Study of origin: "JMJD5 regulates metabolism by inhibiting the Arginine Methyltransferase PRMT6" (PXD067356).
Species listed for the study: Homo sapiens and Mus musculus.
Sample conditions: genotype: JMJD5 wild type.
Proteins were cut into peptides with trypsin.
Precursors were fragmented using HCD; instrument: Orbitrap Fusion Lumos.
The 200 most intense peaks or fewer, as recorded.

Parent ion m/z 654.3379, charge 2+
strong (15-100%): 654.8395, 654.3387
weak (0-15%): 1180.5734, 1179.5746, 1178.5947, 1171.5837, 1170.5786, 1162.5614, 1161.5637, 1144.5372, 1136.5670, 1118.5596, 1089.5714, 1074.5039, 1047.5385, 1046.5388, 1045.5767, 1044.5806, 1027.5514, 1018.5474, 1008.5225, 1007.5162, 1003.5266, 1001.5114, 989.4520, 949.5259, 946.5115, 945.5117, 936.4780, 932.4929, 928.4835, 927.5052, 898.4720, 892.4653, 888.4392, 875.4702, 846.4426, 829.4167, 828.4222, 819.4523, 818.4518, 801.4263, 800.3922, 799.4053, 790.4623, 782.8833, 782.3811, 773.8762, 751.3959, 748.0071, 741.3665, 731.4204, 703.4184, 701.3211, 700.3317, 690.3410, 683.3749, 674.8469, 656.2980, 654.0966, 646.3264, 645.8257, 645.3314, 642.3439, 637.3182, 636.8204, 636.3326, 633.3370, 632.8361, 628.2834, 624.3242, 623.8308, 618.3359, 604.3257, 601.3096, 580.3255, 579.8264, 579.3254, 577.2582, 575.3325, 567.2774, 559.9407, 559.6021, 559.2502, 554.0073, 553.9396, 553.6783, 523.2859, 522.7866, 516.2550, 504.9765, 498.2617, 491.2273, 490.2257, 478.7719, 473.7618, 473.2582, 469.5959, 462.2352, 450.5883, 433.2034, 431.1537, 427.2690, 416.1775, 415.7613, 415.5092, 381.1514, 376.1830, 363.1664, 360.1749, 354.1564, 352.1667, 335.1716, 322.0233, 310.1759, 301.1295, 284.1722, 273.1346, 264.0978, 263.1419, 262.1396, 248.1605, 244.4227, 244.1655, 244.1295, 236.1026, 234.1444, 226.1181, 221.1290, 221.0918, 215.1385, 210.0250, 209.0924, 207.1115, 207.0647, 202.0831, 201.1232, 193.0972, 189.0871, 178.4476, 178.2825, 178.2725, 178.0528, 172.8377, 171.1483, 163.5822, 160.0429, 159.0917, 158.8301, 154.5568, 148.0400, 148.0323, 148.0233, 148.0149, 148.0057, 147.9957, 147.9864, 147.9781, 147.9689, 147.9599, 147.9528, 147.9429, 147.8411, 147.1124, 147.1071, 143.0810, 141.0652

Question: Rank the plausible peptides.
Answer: (carb)-GYVVRISGGNDK [90%]

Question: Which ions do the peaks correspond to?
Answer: 147.11 is y1; 201.12 is IS internal; 202.08 is SGG internal; 236.10 is a2; 244.13 is y2-H2O; 262.14 is y2; 263.14 is y2 isotope; 264.10 is b2; 335.17 is a3; 363.17 is b3; 376.18 is y3; 416.18 is y4-NH3; 433.20 is y4; 462.24 is b4; 473.26 is y9^2; 473.76 is y9^2 isotope; 490.23 is y5; 491.23 is y5 isotope; 559.25 is y6-H2O; 577.26 is y6; 601.31 is b5-NH3; 604.33 is y11^2; 618.34 is b5; 645.33 is parent-H2O^2; 645.83 is parent-NH3^2; 646.33 is parent-NH3^2 isotope; 654.34 is parent^2; 654.84 is parent^2 isotope; 690.34 is y7; 731.42 is b6; 790.46 is a7; 801.43 is b7-NH3; 818.45 is b7; 819.45 is b7 isotope; 829.42 is y8-NH3; 846.44 is y8; 875.47 is b8; 927.51 is y9-H2O; 928.48 is y9-NH3; 932.49 is b9; 945.51 is y9; 946.51 is y9 isotope; 1018.55 is a10; 1027.55 is y10-NH3; 1044.58 is y10; 1045.58 is y10 isotope; 1046.54 is b10; 1047.54 is b10 isotope; 1144.54 is b11-NH3; 1161.56 is b11; 1162.56 is b11 isotope